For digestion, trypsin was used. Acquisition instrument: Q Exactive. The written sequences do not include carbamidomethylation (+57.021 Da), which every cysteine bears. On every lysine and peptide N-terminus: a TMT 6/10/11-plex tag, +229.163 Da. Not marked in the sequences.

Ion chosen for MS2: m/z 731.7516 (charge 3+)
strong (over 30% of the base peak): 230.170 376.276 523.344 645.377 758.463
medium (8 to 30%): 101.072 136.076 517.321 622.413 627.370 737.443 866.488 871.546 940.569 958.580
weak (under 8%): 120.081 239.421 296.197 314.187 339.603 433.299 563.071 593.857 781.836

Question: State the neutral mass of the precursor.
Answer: Applying (m/z − 1.00728) × 3 yields 2192.233 Da.

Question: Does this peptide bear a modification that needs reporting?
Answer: Nope.

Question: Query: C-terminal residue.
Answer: K, that is, lysine.

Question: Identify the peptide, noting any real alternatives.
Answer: TVSQLLSAVQAEDVFK
Estimated confidence: firm, 99%
Lower-ranked matches: nothing close

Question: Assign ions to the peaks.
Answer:
645.377,b(4)
758.463,b(5)
523.344,y(2)
376.276,y(1)
230.170,cleaved tag
940.569,b(7)-H2O
737.443,y(4)
958.580,b(7)
866.488,y(5)
622.413,y(3)
871.546,b(6)
517.321,b(3)
627.370,b(4)-H2O
101.072,imm Q
120.081,imm F

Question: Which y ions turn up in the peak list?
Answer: y1, y2, y3, y4 and y5.

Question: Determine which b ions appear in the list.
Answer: b3, b4, b5, b6 and b7.

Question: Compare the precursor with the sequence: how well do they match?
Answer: The calculated m/z is 731.7559, so the error is -5.9 ppm.